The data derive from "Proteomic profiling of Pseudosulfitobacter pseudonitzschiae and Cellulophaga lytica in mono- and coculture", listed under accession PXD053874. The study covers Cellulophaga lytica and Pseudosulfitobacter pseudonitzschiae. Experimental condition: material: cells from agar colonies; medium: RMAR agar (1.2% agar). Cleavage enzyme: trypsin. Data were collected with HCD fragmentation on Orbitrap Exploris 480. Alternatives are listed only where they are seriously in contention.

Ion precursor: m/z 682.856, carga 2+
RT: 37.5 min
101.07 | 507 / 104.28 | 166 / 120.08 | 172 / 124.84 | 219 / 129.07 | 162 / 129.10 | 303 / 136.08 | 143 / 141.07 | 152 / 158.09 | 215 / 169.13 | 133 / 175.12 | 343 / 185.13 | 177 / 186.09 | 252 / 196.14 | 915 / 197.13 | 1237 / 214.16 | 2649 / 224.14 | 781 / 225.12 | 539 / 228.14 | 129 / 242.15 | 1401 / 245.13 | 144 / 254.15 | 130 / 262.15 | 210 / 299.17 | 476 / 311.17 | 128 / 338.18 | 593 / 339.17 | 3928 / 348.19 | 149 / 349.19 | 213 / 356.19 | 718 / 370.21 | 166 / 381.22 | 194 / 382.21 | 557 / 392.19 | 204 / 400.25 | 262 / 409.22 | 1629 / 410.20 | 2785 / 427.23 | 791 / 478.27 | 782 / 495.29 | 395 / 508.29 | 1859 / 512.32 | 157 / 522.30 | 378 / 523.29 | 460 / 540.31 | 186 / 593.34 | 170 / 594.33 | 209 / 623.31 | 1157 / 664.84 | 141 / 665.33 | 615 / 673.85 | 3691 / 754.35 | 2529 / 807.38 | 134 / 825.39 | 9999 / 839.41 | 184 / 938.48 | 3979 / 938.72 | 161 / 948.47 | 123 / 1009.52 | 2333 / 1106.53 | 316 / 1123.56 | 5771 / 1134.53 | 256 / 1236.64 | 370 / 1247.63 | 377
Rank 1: QLNAIAMDVFSR (firm, 99%)
Modified residues: none
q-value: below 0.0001
Protein match: ATP-dependent Clp protease proteolytic subunit (clpP, F0RD59)
Location: 43-54
Organism: Cellulophaga lytica
Observed mass: 1363.697 Da
Residues the ladder does not order: none
Ion assignments:
y1: 175.12
y2: 262.15
y3: 409.22
y4: 508.29
y5: 623.31
y6: 754.35
y7: 825.39
y8: 938.48
y9: 1009.52
y10: 1123.56
y11: 1236.64
b2: 242.15
b3: 356.19
b4: 427.23
b5: 540.31
y1-NH3: 158.09
y2-NH3: 245.13
y3-NH3: 392.19
y7-H2O: 807.38
y10-NH3: 1106.53
b2-H2O: 224.14
b2-NH3: 225.12
b3-H2O: 338.18
b3-NH3: 339.17
b4-NH3: 410.20
b5-H2O: 522.30
b5-NH3: 523.29
b6-H2O: 593.34
b6-NH3: 594.33
b8-H2O: 839.41
a1: 101.07
a2: 214.16
a5: 512.32
parent-H2O++: 673.85
int(AI): 185.13
int(NA): 186.09
int(LN): 228.14
int(LNA): 299.17
int(NAIA): 370.21
Imm-F: 120.08